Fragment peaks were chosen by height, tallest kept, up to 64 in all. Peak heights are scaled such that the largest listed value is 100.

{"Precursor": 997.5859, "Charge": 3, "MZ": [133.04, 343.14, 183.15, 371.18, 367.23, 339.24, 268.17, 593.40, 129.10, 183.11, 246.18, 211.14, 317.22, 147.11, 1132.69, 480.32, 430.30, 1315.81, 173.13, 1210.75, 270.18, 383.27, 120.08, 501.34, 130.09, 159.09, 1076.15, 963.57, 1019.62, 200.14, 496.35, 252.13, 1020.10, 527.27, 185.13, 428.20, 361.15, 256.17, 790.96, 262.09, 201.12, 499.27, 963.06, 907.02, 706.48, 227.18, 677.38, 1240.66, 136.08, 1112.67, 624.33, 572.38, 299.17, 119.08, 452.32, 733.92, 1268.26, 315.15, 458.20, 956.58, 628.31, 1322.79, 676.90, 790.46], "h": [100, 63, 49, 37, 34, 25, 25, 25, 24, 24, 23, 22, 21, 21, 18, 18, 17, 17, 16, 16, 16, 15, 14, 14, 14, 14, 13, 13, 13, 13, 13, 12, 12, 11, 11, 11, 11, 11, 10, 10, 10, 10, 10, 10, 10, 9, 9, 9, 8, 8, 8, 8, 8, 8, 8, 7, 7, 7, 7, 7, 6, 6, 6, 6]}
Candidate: VTC(+57.02)PIGVLLIIFEARPEVIANIAALAVK
ID confidence: 0.98
Modifications: carbamidomethylation on C3 | Calculated monoisotopic mass: 2989.7402 Da | Matched intensity: 65% | Cleavages seen: 15 of 27 | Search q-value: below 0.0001 | Species: Neurospora crassa
Explained peaks: F immonium 120.08, y1-H2O 129.10, y1-NH3 130.09, C(cam) immonium 133.04, y1 147.11, a2 173.13, b2-H2O 183.11, b2 201.12, y2 246.18, internal-IAA 256.17, internal-PIG 268.17, internal-IGV 270.18, internal-IAN 299.17, y3 317.22, b3-H2O 343.14, b3 361.15, internal-PIGV 367.23, internal-C(+57.02)PI 371.18, internal-IGVL 383.27, internal-C(+57.02)PIG 428.20, y4 430.30, b4 458.20, internal-PIGVL 480.32, y5 501.34, y6 572.38, internal-PIGVLL 593.40, b6 628.31, y18 2+ 963.06, y19 2+ 1019.62, y20 2+ 1076.15, y21 2+ 1132.69, y23 2+ 1210.75, y25 2+ 1315.81

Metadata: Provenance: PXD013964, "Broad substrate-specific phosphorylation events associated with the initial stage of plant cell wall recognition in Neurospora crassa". Origin (species): Neurospora crassa. Digest: trypsin. Instrument = Q Exactive.